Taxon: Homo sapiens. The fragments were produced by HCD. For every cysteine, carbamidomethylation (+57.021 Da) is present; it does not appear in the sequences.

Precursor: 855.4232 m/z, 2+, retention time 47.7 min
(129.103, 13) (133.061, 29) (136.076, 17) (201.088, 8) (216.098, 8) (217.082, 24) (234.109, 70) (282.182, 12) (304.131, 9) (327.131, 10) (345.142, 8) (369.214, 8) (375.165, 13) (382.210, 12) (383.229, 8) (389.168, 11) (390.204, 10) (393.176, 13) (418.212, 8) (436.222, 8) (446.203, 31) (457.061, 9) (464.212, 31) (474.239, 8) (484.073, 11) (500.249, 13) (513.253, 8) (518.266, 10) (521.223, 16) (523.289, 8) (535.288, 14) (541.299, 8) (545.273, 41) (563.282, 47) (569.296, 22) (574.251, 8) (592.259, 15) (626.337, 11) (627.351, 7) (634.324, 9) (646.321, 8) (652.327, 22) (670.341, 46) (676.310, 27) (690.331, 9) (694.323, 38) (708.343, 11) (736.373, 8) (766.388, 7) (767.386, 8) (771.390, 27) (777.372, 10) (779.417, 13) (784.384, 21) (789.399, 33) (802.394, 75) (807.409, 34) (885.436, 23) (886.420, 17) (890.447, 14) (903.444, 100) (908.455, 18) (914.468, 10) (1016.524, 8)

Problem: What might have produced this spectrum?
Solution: AGYTAVMITPLASAETN 99%

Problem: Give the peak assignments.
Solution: y_1 +N 133.061, y_2 +T 234.109, y_5 +SAE 521.223, y_6 +A 592.259, y_8 +PL 802.394, y_9 +T 903.444, y_10 +I 1016.524, b_4 393.176, b_5 +A 464.212, b_6 +V 563.282, b_7 +M 694.323, b_8 +I 807.409, b_9 +T 908.455, y_2-H2O 216.098, y_2-NH3 217.082, y_3-H2O 345.142, y_6-H2O 574.251, y_8-H2O 784.384, y_9-H2O 885.436, y_9-NH3 886.420, b_4-H2O 375.165, b_5-H2O 446.203, b_6-H2O 545.273, b_7-H2O 676.310, b_8-H2O 789.399, b_9-H2O 890.447, a_5 436.222, a_6 535.288, a_8 779.417, AE internal 201.088, PLA internal 282.182, PLAS internal 369.214, TPLA internal 383.229, SAET internal 389.168, PLASAE internal 569.296, imm. Y 136.076

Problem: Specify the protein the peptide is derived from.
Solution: KN motif and ankyrin repeat domain-containing protein 4 (KANK4, Q5T7N3), residues 857 to 873.